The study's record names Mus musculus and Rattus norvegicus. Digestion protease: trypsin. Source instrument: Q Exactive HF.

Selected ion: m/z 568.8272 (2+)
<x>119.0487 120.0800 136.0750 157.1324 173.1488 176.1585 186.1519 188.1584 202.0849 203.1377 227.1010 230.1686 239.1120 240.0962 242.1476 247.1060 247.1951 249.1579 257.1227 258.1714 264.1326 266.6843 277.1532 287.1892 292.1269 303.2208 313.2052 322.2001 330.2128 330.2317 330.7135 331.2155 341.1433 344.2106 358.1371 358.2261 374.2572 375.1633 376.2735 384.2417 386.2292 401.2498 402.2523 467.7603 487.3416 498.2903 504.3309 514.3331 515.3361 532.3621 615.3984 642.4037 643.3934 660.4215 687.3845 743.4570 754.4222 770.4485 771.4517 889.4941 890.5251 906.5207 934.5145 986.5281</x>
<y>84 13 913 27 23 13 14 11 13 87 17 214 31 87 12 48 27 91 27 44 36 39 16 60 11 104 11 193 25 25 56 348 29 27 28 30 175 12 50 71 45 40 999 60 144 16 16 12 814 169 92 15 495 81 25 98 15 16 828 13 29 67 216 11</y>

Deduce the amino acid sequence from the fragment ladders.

The precursor has m/z 568.8272 and charge 2+, which gives a neutral mass of 1135.640 Da.

For the b series, read from the N-terminus and start from a proton (1.007):
b1 331.2155: +330.2082 = T with the terminal +229.16
b2 402.2523: +71.0368 = A
b3 515.3361: +113.0838 = L/I
b4 643.3934: +128.0573 = Q
b5 771.4517: +128.0583 = Q
b6 934.5145: +163.0628 = Y
Spacing between the final b ion and MH+ minus water: 184.12 = possibly A + L/I

Putting the steps together: [TMT6plex]-TALQQY{184.12}. This is not a full sequence. L stands for leucine or isoleucine, which have the same mass.

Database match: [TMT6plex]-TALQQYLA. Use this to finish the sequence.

- LA: calculated 184.121, observed 184.12
The whole peptide comes to 1135.644 Da, against 1135.640 measured.

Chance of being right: 99%
Peak identities:
| m/z | ion |
|---|---|
| 203.1377 | y2 |
| 331.2155 | b1 |
| 402.2523 | b2 |
| 515.3361 | b3 |
| 643.3934 | b4 |
| 771.4517 | b5 |
| 934.5145 | b6 |
| 384.2417 | b2-H2O |
| 754.4222 | b5-NH3 |
| 303.2208 | a1 |
| 374.2572 | a2 |
| 487.3416 | a3 |
| 615.3984 | a4 |
| 743.4570 | a5 |
| 906.5207 | a6 |
| 242.1476 | internal LQ |
| 249.1579 | internal YL-CO |
| 257.1227 | internal QQ |
| 264.1326 | internal QY-CO |
| 277.1532 | internal YL |
| 292.1269 | internal QY |
| 136.0750 | Y immonium |
| 230.1686 | tag ion |